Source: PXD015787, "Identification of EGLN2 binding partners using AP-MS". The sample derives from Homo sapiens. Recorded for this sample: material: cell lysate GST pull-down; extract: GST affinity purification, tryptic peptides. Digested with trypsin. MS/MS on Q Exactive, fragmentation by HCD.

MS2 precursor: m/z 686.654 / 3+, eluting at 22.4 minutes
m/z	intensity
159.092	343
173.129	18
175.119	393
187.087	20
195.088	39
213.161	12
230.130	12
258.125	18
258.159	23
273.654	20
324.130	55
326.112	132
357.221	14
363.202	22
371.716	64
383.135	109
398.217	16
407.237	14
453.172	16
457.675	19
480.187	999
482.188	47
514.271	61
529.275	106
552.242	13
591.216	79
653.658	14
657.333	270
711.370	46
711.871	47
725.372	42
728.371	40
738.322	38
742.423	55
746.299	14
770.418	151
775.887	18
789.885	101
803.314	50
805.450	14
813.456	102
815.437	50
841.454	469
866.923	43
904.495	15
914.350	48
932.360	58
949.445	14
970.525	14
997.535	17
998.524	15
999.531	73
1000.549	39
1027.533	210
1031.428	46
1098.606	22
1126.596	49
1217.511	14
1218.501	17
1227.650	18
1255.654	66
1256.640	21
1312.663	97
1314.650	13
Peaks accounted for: y1 +R (175.119) | y2 +C[+47.9847] (326.112) | y3 +G (383.135) | y4 +P (480.187) | y6 +HE (746.299) | y7 +G (803.314) | y8 +E (932.360) | y9 +V (1031.428) | y10 +W (1217.511) | b3 +SIR (357.221) | b5 +GD (529.275) | b6 +Q (657.333) | b7 +I (770.418) | b8 +A (841.454) | b9 +W (1027.533) | b9++ (514.271) | b10 +V (1126.596) | b11 +E (1255.654) | b12 +G (1312.663) | b13++ +H (725.372) | b14++ +E (789.885) | b16++ +PG (866.923) | y5-H2O (591.216) | y8-H2O (914.350) | y8-H2O++ (457.675) | a2 (173.129) | a7 (742.423) | a8 (813.456) | a10 (1098.606) | a11 (1227.650) | internal GH (195.088) | internal AW-CO (230.130) | internal AW (258.125) | internal EGH (324.130) | internal EGHE (453.172) | W immonium (159.092)
Rank 1: SIRGDQIAWVEGHEPGC[+47.9847]R, probability 0.90
Mods: trioxidation on C17
Elemental formula: C85H132N28O30S
Share of listed intensity explained: 85%
Cleavages seen: 14 of 17
Organism: Homo sapiens
Observed mass: 2056.940 Da
Order not fixed by the main ion series: S1-R3, G4-D5